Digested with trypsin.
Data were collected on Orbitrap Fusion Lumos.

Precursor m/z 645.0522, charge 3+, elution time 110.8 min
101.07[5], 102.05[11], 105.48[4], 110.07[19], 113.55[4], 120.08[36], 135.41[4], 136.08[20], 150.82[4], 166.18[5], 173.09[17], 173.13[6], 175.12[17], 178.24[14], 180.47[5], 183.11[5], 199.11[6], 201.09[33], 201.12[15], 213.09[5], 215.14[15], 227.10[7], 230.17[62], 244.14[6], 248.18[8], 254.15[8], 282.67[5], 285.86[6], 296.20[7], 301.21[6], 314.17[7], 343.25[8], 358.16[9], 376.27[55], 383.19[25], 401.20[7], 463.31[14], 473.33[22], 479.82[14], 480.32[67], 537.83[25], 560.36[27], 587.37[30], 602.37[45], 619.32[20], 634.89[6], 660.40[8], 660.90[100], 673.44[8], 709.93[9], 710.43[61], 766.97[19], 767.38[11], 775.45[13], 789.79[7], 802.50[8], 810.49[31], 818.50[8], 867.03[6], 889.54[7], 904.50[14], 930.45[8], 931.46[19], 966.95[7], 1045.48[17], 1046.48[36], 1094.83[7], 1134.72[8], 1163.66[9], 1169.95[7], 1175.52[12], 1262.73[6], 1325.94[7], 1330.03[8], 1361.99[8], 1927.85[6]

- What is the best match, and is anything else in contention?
  AELSLVFVDK[TMT6plex]PEK[TMT6plex] - firm, 99%

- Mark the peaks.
  102.05	Imm-E
120.08	Imm-F
173.09	a2
173.13	internal-LS-CO
183.11	internal-LS-H2O
199.11	internal-PE-CO
201.09	b2
201.12	internal-LS
227.10	internal-PE
230.17	tag ion
314.17	b3
376.27	y1
383.19	b4-H2O
401.20	b4
480.32	y4(2+)
537.83	y5(2+)
587.37	y6(2+)
602.37	y3
660.90	y7(2+)
710.43	y8(2+)
766.97	y9(2+)
810.49	y10(2+)
867.03	y11(2+)

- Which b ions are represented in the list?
  b2, b3 and b4.

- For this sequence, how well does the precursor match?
  The theoretical m/z is 645.0519, which gives an error of +0.5 ppm.

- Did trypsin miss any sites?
  Count: 0.

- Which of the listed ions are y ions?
  y1, y3, y4, y5, y6, y7, y8, y9, y10 and y11.